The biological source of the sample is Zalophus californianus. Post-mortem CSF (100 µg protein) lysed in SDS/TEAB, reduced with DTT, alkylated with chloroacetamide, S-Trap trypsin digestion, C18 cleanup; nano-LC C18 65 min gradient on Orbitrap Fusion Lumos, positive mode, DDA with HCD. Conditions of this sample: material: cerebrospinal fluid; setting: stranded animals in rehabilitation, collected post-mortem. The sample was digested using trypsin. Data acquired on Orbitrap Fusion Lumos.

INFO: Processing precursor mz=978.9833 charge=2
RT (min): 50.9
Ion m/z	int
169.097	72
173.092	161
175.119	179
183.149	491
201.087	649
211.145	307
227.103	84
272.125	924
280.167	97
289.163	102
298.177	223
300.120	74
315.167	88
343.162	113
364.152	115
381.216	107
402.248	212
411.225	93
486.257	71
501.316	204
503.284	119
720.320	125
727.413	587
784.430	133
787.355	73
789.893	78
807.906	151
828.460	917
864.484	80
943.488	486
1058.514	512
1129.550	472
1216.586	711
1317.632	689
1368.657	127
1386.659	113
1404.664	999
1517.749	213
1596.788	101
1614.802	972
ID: AEAAPLSTSADDTPEVLNR - 99%
Mods: none | Chemical formula: C81H133N23O33 | Monoisotopic mass: 1955.9436 Da | Precursor error: +4.3 ppm | Bond coverage: 16 of 18 | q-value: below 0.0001
Fragment ions: {"175.12": "y1+", "289.16": "y2+", "402.25": "y3+", "501.32": "y4+", "727.41": "y6+", "828.46": "y7+", "943.49": "y8+", "1058.51": "y9+", "1129.55": "y10+", "1216.59": "y11+", "1317.63": "y12+", "1404.66": "y13+", "1517.75": "y14+", "1614.80": "y15+", "807.91": "y15++", "201.09": "b2+", "272.13": "b3+", "343.16": "b4+", "1386.66": "y13-H2O+", "1596.79": "y15-H2O+", "173.09": "a2+", "315.17": "a4+", "169.10": "internal AP", "183.15": "internal PL-CO", "211.15": "internal PL", "227.10": "internal PE", "280.17": "internal PLS-H2O", "298.18": "internal PLS", "486.26": "internal PLSTS"}